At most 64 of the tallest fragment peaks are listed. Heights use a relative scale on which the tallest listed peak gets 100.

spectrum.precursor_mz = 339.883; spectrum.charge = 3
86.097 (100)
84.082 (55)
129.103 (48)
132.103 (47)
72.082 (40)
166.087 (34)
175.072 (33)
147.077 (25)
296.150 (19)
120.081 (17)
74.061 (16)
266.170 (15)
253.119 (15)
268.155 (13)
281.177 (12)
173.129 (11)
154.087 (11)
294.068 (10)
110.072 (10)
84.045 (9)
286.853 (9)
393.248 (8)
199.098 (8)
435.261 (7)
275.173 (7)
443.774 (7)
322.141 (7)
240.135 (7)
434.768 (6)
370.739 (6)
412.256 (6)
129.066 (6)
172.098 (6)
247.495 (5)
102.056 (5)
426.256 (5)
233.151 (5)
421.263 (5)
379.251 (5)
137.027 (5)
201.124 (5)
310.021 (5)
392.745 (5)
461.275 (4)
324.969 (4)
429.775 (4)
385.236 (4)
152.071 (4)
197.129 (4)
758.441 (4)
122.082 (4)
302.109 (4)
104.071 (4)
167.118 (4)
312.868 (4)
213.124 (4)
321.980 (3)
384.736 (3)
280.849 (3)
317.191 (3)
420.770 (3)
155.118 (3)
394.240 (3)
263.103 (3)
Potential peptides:
#1 KEKAKTVTL	80%
Measured neutral mass: 1016.627 Da
Peak assignments:
72.082	imm(V)
74.061	imm(T)
84.045	imm(E-H2O)
84.082	imm(K-NH3)
86.097	imm(L/I)
102.056	imm(E)
132.103	y1
233.151	y2
240.135	b2-H2O
384.736	b7-NH3^2
393.248	b7^2
434.768	b8-H2O^2
435.261	b8-NH3^2
443.774	b8^2

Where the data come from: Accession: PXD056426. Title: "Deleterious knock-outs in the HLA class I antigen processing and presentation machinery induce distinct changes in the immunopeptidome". Source organism: Homo sapiens. The workflow contained no protease digestion step. The fragmentation method was HCD, and the measurements were made on Q Exactive HF.